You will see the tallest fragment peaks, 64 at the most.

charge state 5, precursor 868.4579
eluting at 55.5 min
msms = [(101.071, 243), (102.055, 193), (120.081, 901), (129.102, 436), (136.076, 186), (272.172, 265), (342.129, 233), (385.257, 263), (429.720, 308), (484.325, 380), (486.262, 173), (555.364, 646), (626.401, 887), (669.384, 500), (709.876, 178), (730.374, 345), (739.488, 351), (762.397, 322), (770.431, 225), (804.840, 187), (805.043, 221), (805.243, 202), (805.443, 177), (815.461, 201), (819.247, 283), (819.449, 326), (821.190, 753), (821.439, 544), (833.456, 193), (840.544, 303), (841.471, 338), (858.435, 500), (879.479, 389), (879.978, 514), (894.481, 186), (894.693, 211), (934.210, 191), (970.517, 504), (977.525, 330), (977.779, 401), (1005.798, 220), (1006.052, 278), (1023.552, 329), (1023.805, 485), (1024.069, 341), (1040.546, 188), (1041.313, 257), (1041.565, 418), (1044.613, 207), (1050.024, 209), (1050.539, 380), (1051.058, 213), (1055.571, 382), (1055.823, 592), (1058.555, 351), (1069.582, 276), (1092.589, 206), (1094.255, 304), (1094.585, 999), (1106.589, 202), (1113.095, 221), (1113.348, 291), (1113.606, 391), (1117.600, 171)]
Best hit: SATKGDGIQLSPPVIFSLERAIEYIEPDELVEATPHFIR - high
PTMs: none
Molecular formula: C197H309N49O61
Mass error: -1.2 ppm
Share of listed intensity explained: 32%
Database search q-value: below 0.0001
From protein: Large ribosomal subunit assembly factor BipA (bipA, B2UQ24)
Protein positions: 553-591
Precursor neutral mass: 4337.253 Da
Residues the ladder does not order: S1-I8, P12-E26, P27-L30, P35-R39
Fragment assignments: 101.07 (immonium Q), 102.06 (immonium E), 120.08 (immonium F), 136.08 (immonium Y), 342.13 (internal EPD), 429.72 (b9^2), 486.26 (b10^2), 669.38 (y5), 730.37 (b8), 762.40 (y13^2), 770.43 (y6), 841.47 (y7), 858.44 (b9), 970.52 (y8), 1040.55 (b11-H2O), 1058.56 (b11), 1069.58 (y9), 1094.26 (y28^3), 1094.59 (y28^3 13C)

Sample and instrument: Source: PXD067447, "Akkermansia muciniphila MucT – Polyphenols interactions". The specimen is from Akkermansia muciniphila ATCC BAA-835. Sample conditions: strain: MucT (ATCC BAA-835); material: cells; medium: basal medium; treatment: vehicle control; time: 21 h. The protease used was trypsin. The peptide ions were fragmented by HCD; the mass spectrometer was Orbitrap Exploris 480.